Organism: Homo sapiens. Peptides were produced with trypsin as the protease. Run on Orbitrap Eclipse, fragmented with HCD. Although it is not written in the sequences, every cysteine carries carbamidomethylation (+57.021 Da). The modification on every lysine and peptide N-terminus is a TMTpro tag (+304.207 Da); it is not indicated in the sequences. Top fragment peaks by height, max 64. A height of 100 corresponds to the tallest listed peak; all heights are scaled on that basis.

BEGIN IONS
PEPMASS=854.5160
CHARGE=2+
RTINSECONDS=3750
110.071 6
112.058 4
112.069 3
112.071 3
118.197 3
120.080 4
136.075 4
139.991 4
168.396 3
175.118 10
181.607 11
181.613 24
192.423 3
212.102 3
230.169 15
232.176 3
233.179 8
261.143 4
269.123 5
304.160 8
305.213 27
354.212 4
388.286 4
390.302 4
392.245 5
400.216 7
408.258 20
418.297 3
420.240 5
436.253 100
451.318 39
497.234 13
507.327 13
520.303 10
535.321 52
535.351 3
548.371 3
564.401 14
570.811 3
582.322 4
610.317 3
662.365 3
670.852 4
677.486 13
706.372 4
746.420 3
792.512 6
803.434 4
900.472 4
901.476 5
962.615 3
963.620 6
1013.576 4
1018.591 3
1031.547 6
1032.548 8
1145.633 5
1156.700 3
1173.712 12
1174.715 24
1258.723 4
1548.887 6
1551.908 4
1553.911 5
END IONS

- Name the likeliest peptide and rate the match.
  MVPNGLDILK (99%)

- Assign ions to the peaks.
  436.253 → b1
535.321 → b2
451.318 → y1
305.213 → whole tag
408.258 → a1
564.401 → y2
507.327 → a2
677.486 → y3
497.234 → internal PNGLD
1173.712 → y8
792.512 → y4
1031.547 → b7
269.123 → internal PNG
803.434 → b5
746.420 → b4
610.317 → internal PNGLDI
212.102 → internal PN
962.615 → y6